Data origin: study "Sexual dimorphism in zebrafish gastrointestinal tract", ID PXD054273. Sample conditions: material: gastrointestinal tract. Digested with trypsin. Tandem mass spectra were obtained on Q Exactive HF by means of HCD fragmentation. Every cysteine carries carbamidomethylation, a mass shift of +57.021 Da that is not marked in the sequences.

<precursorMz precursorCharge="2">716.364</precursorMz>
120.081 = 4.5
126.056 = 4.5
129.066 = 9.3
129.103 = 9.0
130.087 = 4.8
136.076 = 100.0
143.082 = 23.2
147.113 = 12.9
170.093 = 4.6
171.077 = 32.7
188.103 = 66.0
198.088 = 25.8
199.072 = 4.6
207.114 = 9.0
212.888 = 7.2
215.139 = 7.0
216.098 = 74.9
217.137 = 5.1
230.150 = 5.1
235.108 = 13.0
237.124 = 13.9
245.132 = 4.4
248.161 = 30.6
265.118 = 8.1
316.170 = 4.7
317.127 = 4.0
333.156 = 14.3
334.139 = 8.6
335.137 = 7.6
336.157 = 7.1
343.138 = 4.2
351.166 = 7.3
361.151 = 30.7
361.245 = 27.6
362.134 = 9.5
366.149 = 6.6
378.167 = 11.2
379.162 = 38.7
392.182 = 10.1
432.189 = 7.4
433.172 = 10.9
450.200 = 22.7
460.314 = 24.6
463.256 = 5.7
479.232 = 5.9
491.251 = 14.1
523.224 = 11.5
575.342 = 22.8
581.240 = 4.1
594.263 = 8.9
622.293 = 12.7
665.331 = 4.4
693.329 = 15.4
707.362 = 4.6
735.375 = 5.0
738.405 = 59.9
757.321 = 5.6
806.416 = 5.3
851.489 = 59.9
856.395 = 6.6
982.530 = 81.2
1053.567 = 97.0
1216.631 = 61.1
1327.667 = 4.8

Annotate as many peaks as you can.
imm Y	136.076
y9	1053.567
y8	982.530
b2	216.098
a2	188.103
y10	1216.631
y6	738.405
y7	851.489
b3	379.162
b3-H2O	361.151
y2	248.161
y3	361.245
b2-H2O	198.088
y4	460.314
y5	575.342
b4	450.200
int(LYDV)	491.251
int(TY-CO)	237.124
int(YA)	235.108
y1	147.113
int(MLYD)	523.224
int(YDV)	378.167
b4-NH3	433.172
int(LYD)	392.182
b3-NH3	362.134
int(YA-CO)	207.114
y1-H2O	129.103
int(TY)	265.118
b4-H2O	432.189
a3	351.166
int(TYA)	336.157
int(IT)	215.139
int(YAM)	366.149
int(YAML)	479.232
y2-H2O	230.150
int(ML-CO)	217.137
y1-NH3	130.087
int(AML)	316.170
p-H2O^2+	707.362
b2-NH3	199.072
int(ML)	245.132
b5	581.240

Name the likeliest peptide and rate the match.
NTYAMLYDVITK
Confidence in the match: very strong, 99%
Could also be: nothing close

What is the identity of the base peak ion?
m/z 136.076, ion imm Y, the immonium ion of tyrosine.

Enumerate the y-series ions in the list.
y1, y2, y3, y4, y5, y6, y7, y8, y9 and y10.

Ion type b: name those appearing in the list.
b2, b3, b4 and b5.

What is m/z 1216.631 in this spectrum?
At m/z 1216.631: y10, corresponding to the last 10 residues (YAMLYDVITK), charge 1+.